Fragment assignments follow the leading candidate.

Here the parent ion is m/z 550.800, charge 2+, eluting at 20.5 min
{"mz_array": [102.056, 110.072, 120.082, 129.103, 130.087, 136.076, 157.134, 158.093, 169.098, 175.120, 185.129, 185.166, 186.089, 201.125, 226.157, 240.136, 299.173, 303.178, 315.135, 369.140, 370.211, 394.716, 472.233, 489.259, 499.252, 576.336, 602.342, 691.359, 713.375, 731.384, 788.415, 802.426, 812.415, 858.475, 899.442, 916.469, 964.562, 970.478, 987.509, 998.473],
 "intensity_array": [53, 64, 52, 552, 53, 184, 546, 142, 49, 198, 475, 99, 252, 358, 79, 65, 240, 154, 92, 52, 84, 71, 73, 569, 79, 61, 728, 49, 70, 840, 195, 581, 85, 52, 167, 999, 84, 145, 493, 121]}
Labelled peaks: 916.47 = y(7)+, 731.38 = y(5)+, 602.34 = y(4)+, 802.43 = y(6)+, 489.26 = y(3)+, 157.13 = a(2)+, 987.51 = y(8)+, 185.13 = b(2)+, 186.09 = int. AN, 299.17 = b(3)+, 175.12 = y(1)+, 899.44 = y(7)-NH3+, 303.18 = y(2)+, 970.48 = y(8)-NH3+, 158.09 = y(1)-NH3+, 370.21 = b(4)+, 499.25 = b(5)+, 472.23 = y(3)-NH3+, 713.38 = y(5)-H2O+, 102.06 = E immonium
Potential peptides: {"LANAEIWQR": "firm"}
Mods: none | Theoretical neutral mass: 1099.5774 Da | Matched intensity: 74% | Bonds covered: 8 of 8 | Protein: ATP-dependent helicase/deoxyribonuclease subunit B (DEACI_2475, A0A8S0XBZ3) | Position in protein: 1143-1151 | Organism: Acididesulfobacillus acetoxydans | Precursor neutral mass: 1099.585 Da | Stretches of unproven order: none

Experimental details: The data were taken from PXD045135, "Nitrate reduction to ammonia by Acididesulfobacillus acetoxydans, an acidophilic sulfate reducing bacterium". The sample is from Acididesulfobacillus acetoxydans. Peptides were produced with trypsin as the protease. Instrument: Orbitrap Exploris 480 (fragmentation by HCD).